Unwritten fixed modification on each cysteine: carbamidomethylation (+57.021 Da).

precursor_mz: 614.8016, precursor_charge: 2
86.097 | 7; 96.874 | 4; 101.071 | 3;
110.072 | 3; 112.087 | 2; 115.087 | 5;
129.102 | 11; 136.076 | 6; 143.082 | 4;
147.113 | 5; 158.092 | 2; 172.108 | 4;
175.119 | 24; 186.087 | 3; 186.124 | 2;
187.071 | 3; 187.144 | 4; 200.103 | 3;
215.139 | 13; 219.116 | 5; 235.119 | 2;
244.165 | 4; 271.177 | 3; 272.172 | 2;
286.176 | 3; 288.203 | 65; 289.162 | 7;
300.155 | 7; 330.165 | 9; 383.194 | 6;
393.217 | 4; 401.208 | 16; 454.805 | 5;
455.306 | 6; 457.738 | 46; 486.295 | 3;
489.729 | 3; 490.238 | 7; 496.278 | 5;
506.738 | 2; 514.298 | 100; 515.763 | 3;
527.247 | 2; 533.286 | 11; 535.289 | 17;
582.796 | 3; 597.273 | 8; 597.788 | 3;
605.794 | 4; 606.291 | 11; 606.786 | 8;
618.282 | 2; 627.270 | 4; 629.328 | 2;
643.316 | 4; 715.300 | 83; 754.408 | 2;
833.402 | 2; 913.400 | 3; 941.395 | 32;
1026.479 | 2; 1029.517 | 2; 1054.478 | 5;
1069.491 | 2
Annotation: 175.12 = y1 | 288.20 = y2 | 514.30 = y4 | 629.33 = y5 | 393.22 = y6++ | 457.74 = y7++ | 143.08 = b2 | 200.10 = b3 | 715.30 = b7 | 941.40 = b9 | 1054.48 = b10 | 158.09 = y1-NH3 | 271.18 = y2-NH3 | 506.74 = y8-NH3++ | 1069.49 = y9-NH3 | 115.09 = a2 | 172.11 = a3 | 913.40 = a9 | 1026.48 = a10 | 605.79 = precursor-H2O++ | 606.29 = precursor-NH3++ | 86.10 = imm(L/I) | 112.09 = imm(R-NH3)
Candidate sequences: {"AAGDERDPEIR": "confident"}
Molecular formula: C49H81N17O20
Explained intensity: 66%
Measured neutral mass: 1227.589 Da
Order taken from the database: P8-E9

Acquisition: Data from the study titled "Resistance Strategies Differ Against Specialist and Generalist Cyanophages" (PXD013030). Sample conditions: organism: Synechococcus; treatment: cyanophage infection. Proteolytic enzyme: trypsin. Instrument used: Q Exactive. Fragmentation used: HCD.